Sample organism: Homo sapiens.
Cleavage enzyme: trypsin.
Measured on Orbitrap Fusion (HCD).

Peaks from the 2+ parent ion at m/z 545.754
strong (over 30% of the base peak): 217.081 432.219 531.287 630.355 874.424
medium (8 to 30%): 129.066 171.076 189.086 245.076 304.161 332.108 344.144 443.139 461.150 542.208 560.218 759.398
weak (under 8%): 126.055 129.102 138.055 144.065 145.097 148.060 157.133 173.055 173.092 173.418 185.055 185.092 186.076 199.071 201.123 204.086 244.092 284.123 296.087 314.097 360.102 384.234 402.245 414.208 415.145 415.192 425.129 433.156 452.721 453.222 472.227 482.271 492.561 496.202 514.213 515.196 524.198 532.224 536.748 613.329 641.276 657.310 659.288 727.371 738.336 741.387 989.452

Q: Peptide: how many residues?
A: 9 residues in total.

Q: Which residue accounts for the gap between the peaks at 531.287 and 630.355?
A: Here the gap is 99.068, a match for valine (V) with its residue mass of 99.068.

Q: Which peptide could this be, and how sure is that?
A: TDDEVVQRE (0.99)

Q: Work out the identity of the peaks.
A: y1 148.060; a2 189.086; b2-H2O 199.071; b2 217.081; int. DE 245.076; y2 304.161; b3-H2O 314.097; b3 332.108; int. DEV 344.144; int. DDE 360.102; int. VQR 384.234; y3-H2O 414.208; y3-NH3 415.192; y3 432.219; a4 433.156; b4-H2O 443.139; b4 461.150; b8²⁺ 472.227; y4 531.287; a5 532.224; precursor-H2O²⁺ 536.748; b5-H2O 542.208; b5 560.218; y5-NH3 613.329; y5 630.355; b6-H2O 641.276; b6 659.288; y6-H2O 741.387; y6 759.398; y7 874.424; y8 989.452